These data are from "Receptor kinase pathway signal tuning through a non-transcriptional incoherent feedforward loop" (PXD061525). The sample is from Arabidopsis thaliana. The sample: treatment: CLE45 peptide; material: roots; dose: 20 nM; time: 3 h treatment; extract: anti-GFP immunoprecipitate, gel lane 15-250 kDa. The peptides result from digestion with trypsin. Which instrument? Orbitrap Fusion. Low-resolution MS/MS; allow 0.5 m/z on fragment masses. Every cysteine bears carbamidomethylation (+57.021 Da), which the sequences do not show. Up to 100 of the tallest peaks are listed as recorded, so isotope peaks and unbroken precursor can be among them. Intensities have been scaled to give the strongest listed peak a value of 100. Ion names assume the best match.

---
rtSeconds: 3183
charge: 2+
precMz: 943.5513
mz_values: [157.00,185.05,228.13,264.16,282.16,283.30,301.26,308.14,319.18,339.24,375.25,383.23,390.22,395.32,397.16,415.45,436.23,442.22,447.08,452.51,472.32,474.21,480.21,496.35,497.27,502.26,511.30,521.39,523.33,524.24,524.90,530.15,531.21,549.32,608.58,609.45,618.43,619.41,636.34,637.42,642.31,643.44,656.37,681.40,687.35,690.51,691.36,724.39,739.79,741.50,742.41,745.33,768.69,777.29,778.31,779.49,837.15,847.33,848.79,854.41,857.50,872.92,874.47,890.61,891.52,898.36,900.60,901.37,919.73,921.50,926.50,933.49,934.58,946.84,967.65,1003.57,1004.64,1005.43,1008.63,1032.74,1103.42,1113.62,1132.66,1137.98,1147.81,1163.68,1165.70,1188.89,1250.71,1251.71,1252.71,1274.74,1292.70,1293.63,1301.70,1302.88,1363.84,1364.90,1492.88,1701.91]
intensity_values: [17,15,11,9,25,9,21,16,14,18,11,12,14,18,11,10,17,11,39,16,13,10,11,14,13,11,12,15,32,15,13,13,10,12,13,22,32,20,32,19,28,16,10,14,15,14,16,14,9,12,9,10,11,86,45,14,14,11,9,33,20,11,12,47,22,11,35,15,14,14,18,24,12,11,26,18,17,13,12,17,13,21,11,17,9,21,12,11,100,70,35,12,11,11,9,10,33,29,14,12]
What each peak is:
1250.71: y12
1251.71: y12 13C
1363.84: y13
854.41: y9
523.33: b5
636.34: b6
618.43: b6-H2O
1364.90: y13 13C
642.31: y7
967.65: y10
282.16: b3
301.26: y3
395.32: b4
1032.74: b9
185.05: b2
524.24: b5 13C
724.39: y8-NH3
472.32: y5
741.50: y8
1701.91: y16
397.16: y4-H2O
264.16: b3-H2O
1301.70: b12
Best hit: SPPLQLPWLIVGLGNPGK
Assignment confidence: 0.99
Runners-up: -
Formula: C90H144N22O22
Precursor error: +2.9 ppm
Observed mass: 1885.088 Da
Residues the ladder does not order: S1-P2, P7-W8, G14-N15, P16-K18